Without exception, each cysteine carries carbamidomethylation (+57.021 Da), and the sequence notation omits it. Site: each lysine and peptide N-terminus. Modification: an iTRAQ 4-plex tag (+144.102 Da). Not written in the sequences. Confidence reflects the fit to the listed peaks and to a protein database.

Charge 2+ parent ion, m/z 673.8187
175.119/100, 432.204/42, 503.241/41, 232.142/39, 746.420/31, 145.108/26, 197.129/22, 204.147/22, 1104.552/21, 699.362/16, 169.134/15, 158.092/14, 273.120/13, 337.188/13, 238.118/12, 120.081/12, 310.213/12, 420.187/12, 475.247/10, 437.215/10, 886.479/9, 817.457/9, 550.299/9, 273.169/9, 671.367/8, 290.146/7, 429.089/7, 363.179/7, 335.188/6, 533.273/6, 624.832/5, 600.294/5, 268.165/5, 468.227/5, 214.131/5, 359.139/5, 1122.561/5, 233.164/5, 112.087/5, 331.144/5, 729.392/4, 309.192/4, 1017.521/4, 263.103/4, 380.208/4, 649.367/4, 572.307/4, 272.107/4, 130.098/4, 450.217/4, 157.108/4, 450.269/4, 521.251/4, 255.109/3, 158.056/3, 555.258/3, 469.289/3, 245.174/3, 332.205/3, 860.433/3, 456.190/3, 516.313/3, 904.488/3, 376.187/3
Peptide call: SMS[Phospho]APVIFDR (0.99)
Formula: C53[13C]3H92N14[15N]O19PS
Error: +0.4 ppm
Matched intensity: 76%
Protein: Sorting nexin-2 (SNX2, O60749)
Location: 117-126
Fragment matches: y1 175.12, b3-H3PO4 432.20, b4-H3PO4 503.24, b1 232.14, y6 746.42, whole tag 145.11, internal-PV 197.13, a1 204.15, b6-H3PO4 699.36, internal-PV-CO 169.13, y1-NH3 158.09, y2-NH3 273.12, immonium F 120.08, internal-PVI 310.21, y3-NH3 420.19, y3 437.22, y8-H3PO4 886.48, y7 817.46, y4 550.30, y2 290.15, b2 363.18, a2 335.19, y4-NH3 533.27, parent-H3PO4++ 624.83, b5-H3PO4 600.29, internal-APV 268.17, immonium R-NH3 112.09, y6-NH3 729.39, y9-H3PO4 1017.52, internal-FD 263.10, y5 649.37, internal-PVIFD 572.31, y1-H2O 157.11, internal-IFD 376.19

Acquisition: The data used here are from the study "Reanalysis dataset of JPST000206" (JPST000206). The sample material stems from Homo sapiens. Sample details: strain: HCT116; material: cells; extract: IMAC phosphopeptide enrichment; itraq mix: metastatic clone (116, 117) and non-metastatic parent clone (114, 115). Digestion protease: trypsin. Data were collected on LTQ Orbitrap Velos.